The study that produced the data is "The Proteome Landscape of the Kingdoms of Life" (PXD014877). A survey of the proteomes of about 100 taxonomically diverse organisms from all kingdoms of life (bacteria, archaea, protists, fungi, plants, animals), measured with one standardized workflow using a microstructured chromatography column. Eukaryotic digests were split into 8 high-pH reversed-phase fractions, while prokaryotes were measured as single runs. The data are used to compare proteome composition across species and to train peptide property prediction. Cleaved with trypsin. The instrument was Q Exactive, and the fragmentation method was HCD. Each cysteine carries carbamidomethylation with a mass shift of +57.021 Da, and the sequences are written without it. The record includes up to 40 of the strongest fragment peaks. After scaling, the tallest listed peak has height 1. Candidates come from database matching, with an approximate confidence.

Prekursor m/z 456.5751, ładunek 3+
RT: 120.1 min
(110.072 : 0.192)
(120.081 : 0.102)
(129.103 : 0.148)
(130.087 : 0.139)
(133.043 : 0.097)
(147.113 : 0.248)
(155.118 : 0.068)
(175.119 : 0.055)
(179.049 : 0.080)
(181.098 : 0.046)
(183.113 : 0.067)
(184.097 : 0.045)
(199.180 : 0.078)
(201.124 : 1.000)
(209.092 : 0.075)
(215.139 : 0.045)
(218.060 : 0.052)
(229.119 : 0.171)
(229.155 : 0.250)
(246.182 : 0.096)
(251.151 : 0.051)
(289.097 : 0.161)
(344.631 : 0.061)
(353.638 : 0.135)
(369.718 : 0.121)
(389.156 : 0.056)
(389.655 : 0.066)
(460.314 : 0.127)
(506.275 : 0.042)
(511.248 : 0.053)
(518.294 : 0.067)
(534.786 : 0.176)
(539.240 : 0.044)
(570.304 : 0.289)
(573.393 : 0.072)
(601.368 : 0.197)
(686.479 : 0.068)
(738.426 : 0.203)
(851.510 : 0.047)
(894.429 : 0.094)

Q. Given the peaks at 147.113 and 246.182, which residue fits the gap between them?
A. Difference 99.069, in line with valine (V) (residue mass 99.068).

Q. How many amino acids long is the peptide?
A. A total of 13 residues.

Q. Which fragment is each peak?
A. 147.113 [y1]; 246.182 [y2]; 601.368 [y6]; 738.426 [y7]; 369.718 [y7++]; 851.510 [y8]; 506.275 [y9++]; 534.786 [y10++]; 570.304 [y11++]; 229.119 [b2]; 129.103 [y1-H2O]; 130.087 [y1-NH3]; 229.155 [y2-NH3]; 201.124 [a2]; 218.060 [internal GC]; 251.151 [internal IH]; 289.097 [internal AGC]; 110.072 [imm(H)]; 133.043 [imm(C(cam))]

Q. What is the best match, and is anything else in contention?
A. DLAGCIHGLANVK [0.99]

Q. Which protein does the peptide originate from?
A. Isocitrate dehydrogenase [NADP] (RCJMB04_7e11, Q5ZL82, Gallus gallus), residues 414 to 426; number of other genes with the same peptide: 1.